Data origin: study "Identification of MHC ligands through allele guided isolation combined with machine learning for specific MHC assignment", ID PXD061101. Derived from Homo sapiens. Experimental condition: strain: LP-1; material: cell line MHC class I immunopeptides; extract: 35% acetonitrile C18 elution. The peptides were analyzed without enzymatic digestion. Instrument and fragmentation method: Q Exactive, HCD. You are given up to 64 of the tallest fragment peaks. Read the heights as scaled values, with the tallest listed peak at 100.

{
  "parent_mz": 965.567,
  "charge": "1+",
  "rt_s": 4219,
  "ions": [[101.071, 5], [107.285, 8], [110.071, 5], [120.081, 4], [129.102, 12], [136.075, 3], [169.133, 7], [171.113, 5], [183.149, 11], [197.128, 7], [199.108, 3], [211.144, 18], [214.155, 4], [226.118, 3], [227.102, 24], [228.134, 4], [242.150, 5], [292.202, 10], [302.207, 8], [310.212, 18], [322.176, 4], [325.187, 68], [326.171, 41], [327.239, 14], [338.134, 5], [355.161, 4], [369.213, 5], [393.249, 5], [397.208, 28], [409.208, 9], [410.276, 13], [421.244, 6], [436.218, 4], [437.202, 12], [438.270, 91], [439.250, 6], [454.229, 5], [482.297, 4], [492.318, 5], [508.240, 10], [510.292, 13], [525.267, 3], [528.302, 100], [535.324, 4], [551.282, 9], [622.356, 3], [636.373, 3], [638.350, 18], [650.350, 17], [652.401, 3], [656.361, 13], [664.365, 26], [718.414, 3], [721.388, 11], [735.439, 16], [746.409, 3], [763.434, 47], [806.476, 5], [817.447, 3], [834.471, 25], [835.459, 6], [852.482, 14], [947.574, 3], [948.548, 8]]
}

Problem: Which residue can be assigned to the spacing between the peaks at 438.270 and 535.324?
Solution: The gap is 97.054, which matches proline (P), residue mass 97.053.

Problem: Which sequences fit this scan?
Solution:
* LPVQPEVAL	99%

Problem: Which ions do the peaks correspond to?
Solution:
528.302	y5+
438.270	b4+
325.187	int. PVQ
763.434	b7+
326.171	int. PEV
397.208	int. PEVA
664.365	b6+
834.471	b8+
227.102	int. PE
638.350	y6-H2O+
310.212	b3+
211.144	b2+
650.350	int. PVQPEV
735.439	a7+
852.482	y8+
510.292	y5-H2O+
656.361	y6+
410.276	a4+
183.149	a2+
551.282	int. PVQPE
948.548	prec-NH3+
302.207	y3+
169.133	int. PV-CO
197.128	int. PV
421.244	b4-NH3+
835.459	y8-NH3+
454.229	int. VQPE
101.071	imm(Q)
171.113	int. VA
806.476	a8+
228.134	int. VQ
355.161	int. QPE
535.324	b5+
636.373	a6+
817.447	b8-NH3+
226.118	int. QP
746.409	b7-NH3+
199.108	int. PE-CO

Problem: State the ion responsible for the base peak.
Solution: What appears at m/z 528.302 is y5+, namely the last 5 residues (PEVAL), charge 1+.

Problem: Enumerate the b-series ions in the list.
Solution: b2, b3, b4, b5, b6, b7 and b8.

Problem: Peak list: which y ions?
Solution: y3, y5, y6 and y8.